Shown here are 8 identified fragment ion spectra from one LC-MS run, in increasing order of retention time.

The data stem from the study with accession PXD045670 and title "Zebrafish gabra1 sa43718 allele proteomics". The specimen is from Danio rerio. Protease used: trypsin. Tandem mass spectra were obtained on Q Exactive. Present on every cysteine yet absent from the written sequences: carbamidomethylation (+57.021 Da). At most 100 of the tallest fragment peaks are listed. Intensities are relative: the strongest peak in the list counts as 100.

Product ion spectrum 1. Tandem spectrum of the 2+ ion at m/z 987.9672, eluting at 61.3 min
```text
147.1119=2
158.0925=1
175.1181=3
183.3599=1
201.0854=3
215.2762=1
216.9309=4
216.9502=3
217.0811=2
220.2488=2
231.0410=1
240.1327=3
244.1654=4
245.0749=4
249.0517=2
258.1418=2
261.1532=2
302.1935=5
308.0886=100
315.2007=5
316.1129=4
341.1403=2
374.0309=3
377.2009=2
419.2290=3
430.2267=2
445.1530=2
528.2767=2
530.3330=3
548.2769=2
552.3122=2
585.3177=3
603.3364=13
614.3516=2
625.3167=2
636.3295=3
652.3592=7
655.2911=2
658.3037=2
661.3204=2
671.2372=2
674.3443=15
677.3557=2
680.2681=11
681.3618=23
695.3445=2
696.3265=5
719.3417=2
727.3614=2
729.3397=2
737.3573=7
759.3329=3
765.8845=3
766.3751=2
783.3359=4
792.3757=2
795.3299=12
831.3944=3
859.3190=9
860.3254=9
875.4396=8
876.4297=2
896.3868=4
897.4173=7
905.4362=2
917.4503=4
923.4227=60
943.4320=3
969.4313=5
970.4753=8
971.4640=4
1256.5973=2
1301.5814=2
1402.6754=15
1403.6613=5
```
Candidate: DEAEKPSESAEKPAETEK
Confidence: 90%
Ions assigned: y1 (147.1119) | a2 (217.0811) | b2 (245.0749) | y2-H2O (258.1418) | b3 (316.1129) | y3 (377.2009) | b4 (445.1530) | y6 (674.3443) | y14^2 (765.8845) | b12 (1301.5814) | y13 (1402.6754)

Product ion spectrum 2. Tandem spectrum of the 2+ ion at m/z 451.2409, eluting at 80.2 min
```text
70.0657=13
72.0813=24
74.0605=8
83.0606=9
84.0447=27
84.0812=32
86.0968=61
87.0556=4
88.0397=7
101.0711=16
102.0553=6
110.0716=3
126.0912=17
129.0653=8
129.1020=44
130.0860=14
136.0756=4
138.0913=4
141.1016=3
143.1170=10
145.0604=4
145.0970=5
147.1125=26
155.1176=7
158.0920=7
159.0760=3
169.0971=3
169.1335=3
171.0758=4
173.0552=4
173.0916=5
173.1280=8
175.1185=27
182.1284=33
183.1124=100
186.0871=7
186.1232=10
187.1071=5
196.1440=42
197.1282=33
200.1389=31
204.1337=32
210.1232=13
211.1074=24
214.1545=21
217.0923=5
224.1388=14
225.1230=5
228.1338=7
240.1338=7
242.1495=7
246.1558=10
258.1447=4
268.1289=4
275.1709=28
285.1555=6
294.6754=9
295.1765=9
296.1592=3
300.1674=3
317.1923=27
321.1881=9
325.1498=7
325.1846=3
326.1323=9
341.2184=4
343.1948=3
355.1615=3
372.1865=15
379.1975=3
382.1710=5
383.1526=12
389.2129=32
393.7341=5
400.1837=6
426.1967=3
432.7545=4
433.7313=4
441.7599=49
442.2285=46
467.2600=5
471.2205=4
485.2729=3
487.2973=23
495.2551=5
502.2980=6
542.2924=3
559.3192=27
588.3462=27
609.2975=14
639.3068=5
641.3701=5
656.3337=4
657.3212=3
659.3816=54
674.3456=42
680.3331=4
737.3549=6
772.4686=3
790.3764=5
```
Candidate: QVDGLNAGK
Confidence: 99%
Ions assigned: immonium V (72.0813) | immonium Q-NH3 (84.0447) | immonium K-NH3 (84.0812) | immonium L/I (86.0968) | immonium N (87.0556) | immonium D (88.0397) | a1 (101.0711) | y1-H2O (129.1020) | y1-NH3 (130.0860) | y1 (147.1125) | y2-H2O (186.1232) | y2-NH3 (187.1071) | a2 (200.1389) | y2 (204.1337) | b2-H2O (210.1232) | b2-NH3 (211.1074) | b2 (228.1338) | y3-NH3 (258.1447) | y3 (275.1709) | int(GLN) (285.1555) | b3-H2O (325.1498) | b3-NH3 (326.1323) | y4-NH3 (372.1865) | b4-H2O (382.1710) | b4-NH3 (383.1526) | y4 (389.2129) | b4 (400.1837) | y5-NH3 (485.2729) | b5-H2O (495.2551) | y5 (502.2980) | y6-NH3 (542.2924) | y6 (559.3192) | b6-H2O (609.2975) | y7-H2O (656.3337) | y7-NH3 (657.3212) | y7 (674.3456) | b7-H2O (680.3331) | b8-H2O (737.3549)

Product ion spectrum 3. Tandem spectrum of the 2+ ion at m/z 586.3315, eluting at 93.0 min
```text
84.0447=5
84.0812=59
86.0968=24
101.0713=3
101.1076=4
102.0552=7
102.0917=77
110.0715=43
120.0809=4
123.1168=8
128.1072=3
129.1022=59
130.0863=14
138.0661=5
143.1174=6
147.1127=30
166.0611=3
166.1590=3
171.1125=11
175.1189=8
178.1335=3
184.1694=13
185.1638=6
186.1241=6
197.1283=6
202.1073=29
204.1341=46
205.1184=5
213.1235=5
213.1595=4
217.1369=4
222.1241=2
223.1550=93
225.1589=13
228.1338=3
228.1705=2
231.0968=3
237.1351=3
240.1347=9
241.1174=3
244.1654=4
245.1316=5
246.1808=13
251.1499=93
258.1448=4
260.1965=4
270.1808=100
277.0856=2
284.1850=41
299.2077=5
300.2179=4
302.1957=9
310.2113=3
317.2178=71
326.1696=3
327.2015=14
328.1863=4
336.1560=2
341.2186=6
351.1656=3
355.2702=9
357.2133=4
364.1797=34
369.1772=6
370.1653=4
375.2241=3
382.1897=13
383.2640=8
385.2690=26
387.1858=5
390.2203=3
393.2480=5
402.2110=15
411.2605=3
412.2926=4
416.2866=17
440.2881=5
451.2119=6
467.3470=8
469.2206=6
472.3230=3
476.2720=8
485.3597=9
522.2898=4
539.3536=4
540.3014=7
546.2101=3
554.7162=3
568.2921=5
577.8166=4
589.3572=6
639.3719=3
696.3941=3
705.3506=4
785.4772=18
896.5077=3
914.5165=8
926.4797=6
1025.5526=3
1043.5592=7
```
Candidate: KEEPVITEVK
Confidence: 99%
Ions assigned: immonium E-H2O (84.0447) | immonium K-NH3 (84.0812) | immonium L/I (86.0968) | a1 (101.1076) | immonium E (102.0552) | y1-H2O (129.1022) | y1-NH3 (130.0863) | y1 (147.1127) | y2-H2O (228.1705) | b2-H2O (240.1347) | b2-NH3 (241.1174) | y2 (246.1808) | b2 (258.1448) | y3-H2O (357.2133) | b3-H2O (369.1772) | b3-NH3 (370.1653) | y3 (375.2241) | b3 (387.1858) | b7-H2O^2 (390.2203) | y7^2 (393.2480) | y4 (476.2720) | y9^2 (522.2898) | prec-NH3^2 (577.8166) | y5 (589.3572) | b6 (696.3941) | y7 (785.4772) | y8-H2O (896.5077) | y8 (914.5165) | b8 (926.4797) | b9 (1025.5526) | y9 (1043.5592)

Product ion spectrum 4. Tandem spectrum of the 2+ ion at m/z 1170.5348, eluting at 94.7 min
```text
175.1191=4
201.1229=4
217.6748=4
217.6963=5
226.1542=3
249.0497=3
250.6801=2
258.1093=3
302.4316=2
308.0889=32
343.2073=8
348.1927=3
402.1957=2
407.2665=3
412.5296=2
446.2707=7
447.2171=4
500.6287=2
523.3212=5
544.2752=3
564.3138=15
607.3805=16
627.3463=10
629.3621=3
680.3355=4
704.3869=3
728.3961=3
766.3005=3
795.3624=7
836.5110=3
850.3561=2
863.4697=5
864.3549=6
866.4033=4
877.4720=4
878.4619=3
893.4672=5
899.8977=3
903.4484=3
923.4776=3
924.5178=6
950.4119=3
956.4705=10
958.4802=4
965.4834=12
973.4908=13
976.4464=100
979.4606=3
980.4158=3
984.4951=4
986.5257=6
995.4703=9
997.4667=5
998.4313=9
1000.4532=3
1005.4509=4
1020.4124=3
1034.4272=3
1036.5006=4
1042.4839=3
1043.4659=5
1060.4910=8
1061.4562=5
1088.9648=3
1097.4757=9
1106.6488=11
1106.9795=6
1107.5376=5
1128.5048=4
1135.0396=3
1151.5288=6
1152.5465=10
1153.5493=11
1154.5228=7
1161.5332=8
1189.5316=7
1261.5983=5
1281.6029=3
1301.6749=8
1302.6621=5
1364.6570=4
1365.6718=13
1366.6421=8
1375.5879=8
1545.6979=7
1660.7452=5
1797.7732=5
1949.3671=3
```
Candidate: AIQETHDAVADEGQCRPEADK
Confidence: 90%
Ions assigned: b6 (680.3355) | b7 (795.3624) | b8 (866.4033) | b9 (965.4834) | y18-H2O^2 (1005.4509) | b10 (1036.5006) | y9-H2O (1042.4839) | y9-NH3 (1043.4659) | y9 (1060.4910) | b20-NH3^2 (1088.9648) | b20^2 (1097.4757) | b11 (1151.5288) | prec-H2O^2 (1161.5332) | y10 (1189.5316) | y12 (1375.5879) | y14 (1545.6979) | y15 (1660.7452) | y16 (1797.7732)

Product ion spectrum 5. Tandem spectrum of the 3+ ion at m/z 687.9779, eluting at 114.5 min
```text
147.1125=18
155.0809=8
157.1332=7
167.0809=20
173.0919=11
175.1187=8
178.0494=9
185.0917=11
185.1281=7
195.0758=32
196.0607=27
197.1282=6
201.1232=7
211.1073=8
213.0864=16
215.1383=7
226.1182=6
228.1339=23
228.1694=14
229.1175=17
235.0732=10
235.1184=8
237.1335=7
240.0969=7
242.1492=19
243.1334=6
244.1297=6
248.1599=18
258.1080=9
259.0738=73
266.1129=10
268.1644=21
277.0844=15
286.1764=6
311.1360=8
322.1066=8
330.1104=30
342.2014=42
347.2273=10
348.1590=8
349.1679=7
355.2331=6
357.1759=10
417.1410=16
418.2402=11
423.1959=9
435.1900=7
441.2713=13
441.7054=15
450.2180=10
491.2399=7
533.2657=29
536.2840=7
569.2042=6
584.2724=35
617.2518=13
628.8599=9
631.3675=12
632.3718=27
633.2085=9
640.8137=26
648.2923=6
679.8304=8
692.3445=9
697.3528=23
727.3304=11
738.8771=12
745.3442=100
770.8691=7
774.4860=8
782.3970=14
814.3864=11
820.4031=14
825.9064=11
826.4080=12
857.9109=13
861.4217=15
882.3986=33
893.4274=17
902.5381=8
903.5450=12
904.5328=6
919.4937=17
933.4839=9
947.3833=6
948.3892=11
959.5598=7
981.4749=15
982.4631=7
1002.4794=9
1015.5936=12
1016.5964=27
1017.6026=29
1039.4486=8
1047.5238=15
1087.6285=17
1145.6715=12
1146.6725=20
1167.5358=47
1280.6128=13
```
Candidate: EM(+15.99)ASSM(+15.99)LIGEVHPDDRDK
Confidence: 99%
Ions assigned: y1 (147.1125) | b2-CH4SO (213.0864) | y2-H2O (244.1297) | b2-H2O (259.0738) | b2 (277.0844) | int(SSM(+15.99)) (322.1066) | b3-H2O (330.1104) | int(SM(+15.99)L) (348.1590) | b4-H2O (417.1410) | y3 (418.2402) | int(GEVH) (423.1959) | int(SSM(+15.99)L) (435.1900) | y7^2 (441.7054) | y8^2 (491.2399) | y4 (533.2657) | y10^2 (584.2724) | y11^2 (640.8137) | y5 (648.2923) | y12^2 (697.3528) | y6-H2O (727.3304) | y13-CH4SO^2 (738.8771) | y6 (745.3442) | y13^2 (770.8691) | y14^2 (814.3864) | y15-CH4SO^2 (825.9064) | y15-CH4SO^2 isotope (826.4080) | y15^2 (857.9109) | y16-CH4SO^2 (861.4217) | y7 (882.3986) | y16^2 (893.4274) | y8 (981.4749) | y10 (1167.5358) | y11 (1280.6128)

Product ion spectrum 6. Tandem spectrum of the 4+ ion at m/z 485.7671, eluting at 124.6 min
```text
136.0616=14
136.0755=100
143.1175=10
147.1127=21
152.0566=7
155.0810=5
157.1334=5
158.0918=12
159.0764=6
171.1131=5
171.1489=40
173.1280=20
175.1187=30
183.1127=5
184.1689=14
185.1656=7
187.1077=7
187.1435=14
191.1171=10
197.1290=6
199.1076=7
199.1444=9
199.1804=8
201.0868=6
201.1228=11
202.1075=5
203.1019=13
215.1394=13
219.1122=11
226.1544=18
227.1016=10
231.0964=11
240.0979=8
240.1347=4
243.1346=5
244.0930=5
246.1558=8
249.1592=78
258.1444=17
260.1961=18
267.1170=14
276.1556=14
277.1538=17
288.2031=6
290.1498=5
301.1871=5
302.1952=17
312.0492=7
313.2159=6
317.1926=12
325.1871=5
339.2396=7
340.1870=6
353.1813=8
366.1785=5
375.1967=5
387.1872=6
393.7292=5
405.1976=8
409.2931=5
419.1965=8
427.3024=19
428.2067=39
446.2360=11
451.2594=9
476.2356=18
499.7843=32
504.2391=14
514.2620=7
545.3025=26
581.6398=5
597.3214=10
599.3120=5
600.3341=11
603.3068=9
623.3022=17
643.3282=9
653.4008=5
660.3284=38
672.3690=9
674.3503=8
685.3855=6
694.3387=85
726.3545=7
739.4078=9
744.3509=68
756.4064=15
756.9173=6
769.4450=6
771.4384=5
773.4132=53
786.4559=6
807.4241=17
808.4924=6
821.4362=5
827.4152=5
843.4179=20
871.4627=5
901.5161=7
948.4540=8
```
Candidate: VVTEIERDPKLDVEAAR
Confidence: 99%
Ions assigned: y1-NH3 (158.0918) | a2 (171.1489) | y1 (175.1187) | b2 (199.1444) | y2 (246.1558) | y3 (317.1926) | int(PKL) (339.2396) | y4 (446.2360) | y8^2 (451.2594) | y9^2 (499.7843) | int(IERD) (514.2620) | y5 (545.3025) | y6 (660.3284) | b13-NH3^2 (739.4078) | y13^2 (756.4064) | y7 (773.4132) | y15^2 (871.4627) | y8 (901.5161)
Apparently also in the isolation window: YLAFAEEK (2+), giving y1 (147.1127) | y2 (276.1556) | b2 (277.1538) | y3 (405.1976) | y4 (476.2356) | y5 (623.3022) | y6 (694.3387) | y7 (807.4241)

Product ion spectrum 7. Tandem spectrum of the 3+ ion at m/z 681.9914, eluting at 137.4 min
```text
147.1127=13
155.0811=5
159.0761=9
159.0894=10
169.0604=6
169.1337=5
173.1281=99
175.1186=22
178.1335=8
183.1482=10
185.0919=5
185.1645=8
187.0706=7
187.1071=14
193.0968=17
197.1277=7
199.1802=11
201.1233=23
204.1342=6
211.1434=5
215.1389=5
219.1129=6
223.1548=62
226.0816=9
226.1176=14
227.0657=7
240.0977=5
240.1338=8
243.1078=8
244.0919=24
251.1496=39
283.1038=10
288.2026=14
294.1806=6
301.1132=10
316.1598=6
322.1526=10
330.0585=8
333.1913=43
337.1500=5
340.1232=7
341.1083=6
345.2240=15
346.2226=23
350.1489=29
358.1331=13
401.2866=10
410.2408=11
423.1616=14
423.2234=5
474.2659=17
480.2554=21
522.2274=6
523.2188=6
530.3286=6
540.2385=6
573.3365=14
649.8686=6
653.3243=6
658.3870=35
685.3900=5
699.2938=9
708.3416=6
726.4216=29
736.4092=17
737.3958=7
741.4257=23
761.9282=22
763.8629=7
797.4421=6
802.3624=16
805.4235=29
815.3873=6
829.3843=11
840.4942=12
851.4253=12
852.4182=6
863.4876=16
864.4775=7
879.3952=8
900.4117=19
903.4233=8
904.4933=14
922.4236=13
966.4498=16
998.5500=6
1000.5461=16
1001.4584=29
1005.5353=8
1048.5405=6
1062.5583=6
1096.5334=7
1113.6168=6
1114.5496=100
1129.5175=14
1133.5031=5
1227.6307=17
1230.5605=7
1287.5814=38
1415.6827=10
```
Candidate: TVDANQKGTYDDYVEGLR
Confidence: 99%
Ions assigned: a2 (173.1281) | y1 (175.1186) | b2 (201.1233) | y2 (288.2026) | int(DAN) (301.1132) | y3 (345.2240) | y4 (474.2659) | y5 (573.3365) | y12^2 (708.3416) | y13-NH3^2 (763.8629) | y7 (851.4253) | y16^2 (922.4236) | y8 (966.4498) | y9 (1129.5175) | y10 (1230.5605) | y11 (1287.5814) | y12 (1415.6827)
Apparently also in the isolation window: HILTAAYDTGFR (2+), giving b2 (251.1496) | y4 (480.2554) | y7 (829.3843) | y10 (1114.5496) | y11 (1227.6307)

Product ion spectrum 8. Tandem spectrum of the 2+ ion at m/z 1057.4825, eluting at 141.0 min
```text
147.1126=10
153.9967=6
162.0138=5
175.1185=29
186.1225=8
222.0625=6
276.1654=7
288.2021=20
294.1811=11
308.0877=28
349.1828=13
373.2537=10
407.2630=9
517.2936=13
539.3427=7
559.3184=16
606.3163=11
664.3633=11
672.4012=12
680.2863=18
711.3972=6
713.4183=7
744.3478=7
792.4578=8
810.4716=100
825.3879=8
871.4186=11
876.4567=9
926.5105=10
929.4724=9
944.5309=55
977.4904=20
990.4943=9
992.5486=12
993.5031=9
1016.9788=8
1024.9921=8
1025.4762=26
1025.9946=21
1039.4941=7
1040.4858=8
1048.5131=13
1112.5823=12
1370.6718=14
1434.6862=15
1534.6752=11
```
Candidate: YGKTDDSGNWNGM(+15.99)IGEVVR
Confidence: 90%
Ions assigned: y1 (175.1185) | b3 (349.1828) | y3 (373.2537) | y5 (559.3184) | y6 (672.4012) | b6 (680.2863) | y8 (876.4567) | y9 (990.4943) | prec-CH4SO^2 (1025.4762) | y10-CH4SO (1112.5823) | y13-CH4SO (1370.6718) | y13 (1434.6862)